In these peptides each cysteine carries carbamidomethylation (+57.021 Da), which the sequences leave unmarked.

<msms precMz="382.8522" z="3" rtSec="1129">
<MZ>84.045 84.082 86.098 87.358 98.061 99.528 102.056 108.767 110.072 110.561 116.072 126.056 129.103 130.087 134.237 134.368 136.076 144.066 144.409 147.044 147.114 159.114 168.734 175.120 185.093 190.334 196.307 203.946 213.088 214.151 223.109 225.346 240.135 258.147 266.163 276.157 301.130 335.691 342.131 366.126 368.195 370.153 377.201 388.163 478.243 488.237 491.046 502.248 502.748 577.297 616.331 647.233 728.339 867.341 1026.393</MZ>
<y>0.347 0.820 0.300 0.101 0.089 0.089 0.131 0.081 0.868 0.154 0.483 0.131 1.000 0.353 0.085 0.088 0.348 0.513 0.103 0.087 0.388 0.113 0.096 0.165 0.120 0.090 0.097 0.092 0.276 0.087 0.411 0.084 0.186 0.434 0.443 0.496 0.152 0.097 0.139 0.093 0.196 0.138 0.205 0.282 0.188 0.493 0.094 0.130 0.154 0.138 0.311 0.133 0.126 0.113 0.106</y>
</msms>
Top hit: [Acetyl]-TSYHKPDEK - secure, 99%
Elemental formula: C50H75N13O18
Backbone bonds with an ion: 6 of 8
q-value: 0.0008
Protein's organism: Sparus aurata
Residues the ladder does not order: S2-Y3, P6-D7
Explained peaks:
y1-H2O: 129.103
Imm-H: 110.072
Imm-K-NH3: 84.082
b1: 144.066
y2: 276.157
y4: 488.237
a1: 116.072
int(HK): 266.163
y2-H2O: 258.147
y1: 147.114
y1-NH3: 130.087
Imm-Y: 136.076
Imm-E-H2O: 84.045
y5: 616.331
int(SYH): 388.163
b2-H2O: 213.088
y6++: 377.201
y6-H2O++: 368.195
int(HKPD): 478.243
y8++ iso1: 502.748
int(YH): 301.130
int(PDE): 342.131
int(SYH-H2O): 370.153
Imm-E: 102.056
y8++: 502.248

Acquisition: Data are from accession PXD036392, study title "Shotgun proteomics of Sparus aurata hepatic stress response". Taxon: Sparus aurata. Enzyme: trypsin. Spectra from Q Exactive.